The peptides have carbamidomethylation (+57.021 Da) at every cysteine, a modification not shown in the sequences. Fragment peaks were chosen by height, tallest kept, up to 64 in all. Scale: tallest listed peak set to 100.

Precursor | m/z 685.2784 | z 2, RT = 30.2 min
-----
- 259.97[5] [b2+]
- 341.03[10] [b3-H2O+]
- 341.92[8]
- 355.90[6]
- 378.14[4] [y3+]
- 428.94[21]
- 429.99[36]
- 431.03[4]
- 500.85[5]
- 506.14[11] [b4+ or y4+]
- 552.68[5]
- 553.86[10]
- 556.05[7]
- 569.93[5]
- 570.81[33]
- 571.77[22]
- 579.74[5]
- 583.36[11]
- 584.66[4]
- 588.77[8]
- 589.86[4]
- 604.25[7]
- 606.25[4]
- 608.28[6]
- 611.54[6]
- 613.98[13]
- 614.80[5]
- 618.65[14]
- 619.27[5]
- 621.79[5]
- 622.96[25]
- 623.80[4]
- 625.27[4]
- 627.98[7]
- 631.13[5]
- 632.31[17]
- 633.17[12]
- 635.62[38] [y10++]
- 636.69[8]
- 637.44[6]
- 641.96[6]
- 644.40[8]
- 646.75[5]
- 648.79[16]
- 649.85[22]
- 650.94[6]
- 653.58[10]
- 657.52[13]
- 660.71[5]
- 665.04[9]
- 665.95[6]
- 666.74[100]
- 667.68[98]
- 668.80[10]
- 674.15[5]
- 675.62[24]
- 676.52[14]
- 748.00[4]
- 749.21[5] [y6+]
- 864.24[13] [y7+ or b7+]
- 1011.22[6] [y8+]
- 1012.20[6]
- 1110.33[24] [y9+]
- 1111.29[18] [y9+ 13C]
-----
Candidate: VCVM[Oxidation]DNEQCAK
Confidence in the match: 0.90
Competing matches: none in contention
Modifications: oxidation on M4
Chemical formula: C52H88N16O21S3
Calculated monoisotopic mass: 1368.5472 Da
Intensity explained: 16%
Backbone bonds with an ion: 5 of 10
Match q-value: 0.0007
Measured neutral mass: 1368.542 Da

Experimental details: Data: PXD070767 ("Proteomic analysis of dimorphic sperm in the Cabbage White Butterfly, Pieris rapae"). Sampled organism(s): Pieris rapae rapae. The study characterizes the sperm proteome of the Cabbage White butterfly, comparing fertilizing eupyrene sperm with anucleate apyrene sperm. Sperm morphs were separated by panning from wild-caught adult males, pooled three males per biological replicate (six per morph), and analyzed label-free with technical replicates. The digesting enzyme was trypsin. Instrument and fragmentation method: Orbitrap Fusion Lumos, CID. The fragment scans are low resolution (about ±0.5 m/z).